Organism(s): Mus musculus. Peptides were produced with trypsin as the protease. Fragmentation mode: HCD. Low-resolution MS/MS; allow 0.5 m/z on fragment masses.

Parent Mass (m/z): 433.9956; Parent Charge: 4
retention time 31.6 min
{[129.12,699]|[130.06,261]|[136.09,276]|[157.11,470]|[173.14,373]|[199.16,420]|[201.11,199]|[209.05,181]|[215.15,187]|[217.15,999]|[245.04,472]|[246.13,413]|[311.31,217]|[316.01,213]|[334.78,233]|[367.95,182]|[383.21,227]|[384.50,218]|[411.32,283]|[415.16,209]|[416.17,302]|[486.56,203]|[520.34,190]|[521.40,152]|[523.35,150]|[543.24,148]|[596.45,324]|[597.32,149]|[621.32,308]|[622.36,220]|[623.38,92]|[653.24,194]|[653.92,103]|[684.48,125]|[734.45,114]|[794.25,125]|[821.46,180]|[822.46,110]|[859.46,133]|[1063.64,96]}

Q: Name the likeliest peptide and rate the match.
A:
- DEAILKEISITHHVK: 0.99

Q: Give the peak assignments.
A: y1-H2O+ = 129.12, b4++ = 215.15, a2+ = 217.15, b2+ = 245.04, y2+ = 246.13, y5++ = 311.31, b3+ = 316.01, y6++ = 367.95, y3+ = 383.21, y7++ = 411.32, y4+ = 520.34, y9-H2O++ = 523.35, y10++ = 596.45, y5+ = 621.32, y11++ or b6-NH3+ = 653.24, y6+ = 734.45, b14++ = 794.25, y7+ = 821.46, y7+ iso1 = 822.46, y9+ = 1063.64